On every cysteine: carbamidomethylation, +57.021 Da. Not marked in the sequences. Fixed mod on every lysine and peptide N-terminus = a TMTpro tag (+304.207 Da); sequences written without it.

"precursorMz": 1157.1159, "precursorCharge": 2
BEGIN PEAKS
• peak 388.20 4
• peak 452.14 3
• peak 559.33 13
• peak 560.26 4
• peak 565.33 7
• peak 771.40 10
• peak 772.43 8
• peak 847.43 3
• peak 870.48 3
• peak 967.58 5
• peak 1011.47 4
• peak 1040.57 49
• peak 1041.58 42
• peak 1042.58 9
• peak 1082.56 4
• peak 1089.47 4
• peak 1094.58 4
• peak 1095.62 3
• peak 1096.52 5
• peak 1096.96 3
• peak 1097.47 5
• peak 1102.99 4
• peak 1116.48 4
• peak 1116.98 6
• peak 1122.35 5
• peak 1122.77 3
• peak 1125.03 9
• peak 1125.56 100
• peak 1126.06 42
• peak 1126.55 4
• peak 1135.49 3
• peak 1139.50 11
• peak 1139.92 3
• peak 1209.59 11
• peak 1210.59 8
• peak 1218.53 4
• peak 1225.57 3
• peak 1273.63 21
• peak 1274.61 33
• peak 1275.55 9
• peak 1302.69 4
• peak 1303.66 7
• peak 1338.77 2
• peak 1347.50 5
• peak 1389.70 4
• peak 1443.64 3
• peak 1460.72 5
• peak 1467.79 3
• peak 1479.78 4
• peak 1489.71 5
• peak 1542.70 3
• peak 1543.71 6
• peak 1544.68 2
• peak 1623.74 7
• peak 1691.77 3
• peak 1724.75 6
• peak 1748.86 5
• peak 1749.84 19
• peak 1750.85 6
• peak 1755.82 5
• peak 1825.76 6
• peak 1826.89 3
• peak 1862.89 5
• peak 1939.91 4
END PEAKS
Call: M(ox)LPYWFDGIVPDLLTGR
Estimated confidence: strong, 90%
Other candidates: none in contention
PTMs: oxidation on M1 | Chemical formula: C103[13C]7H166N22[15N]2O28S | Calculated mass: 2312.2200 Da | Precursor error: -1.2 ppm | Backbone bonds with an ion: 7 of 16 | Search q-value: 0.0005 | Protein match: 2,3-bisphosphoglycerate-dependent phosphoglycerate mutase (gpmA, A0A291QBC2) | Protein's organism: Streptomyces formicae | Order taken from the database: P3-W5, F6-D7, G8-I9, P11-D12, L13-R17
Explained peaks:
| m/z | ion |
|---|---|
| 559.33 | y5+ |
| 771.40 | y7+ |
| 870.48 | y8+ |
| 1040.57 | y10+ |
| 1302.69 | y12+ |
| 1748.86 | y15+ |
| 452.14 | b1+ |
| 565.33 | b2+ |
| 1011.47 | b5+ |
| 1273.63 | b7+ |
| 1443.64 | b9+ |
| 1542.70 | b10+ |
| 560.26 | y5+ 13C |

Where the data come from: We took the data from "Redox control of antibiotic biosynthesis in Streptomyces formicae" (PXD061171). Origin (species): Streptomyces formicae. Sample conditions: material: whole-cell biomass; medium: SFM agar; time: 5 days growth. The enzyme used for digestion was trypsin. The fragmentation method was CID, and the measurements were made on Orbitrap Eclipse. Fragments were measured at unit resolution, so match them within 0.5 m/z.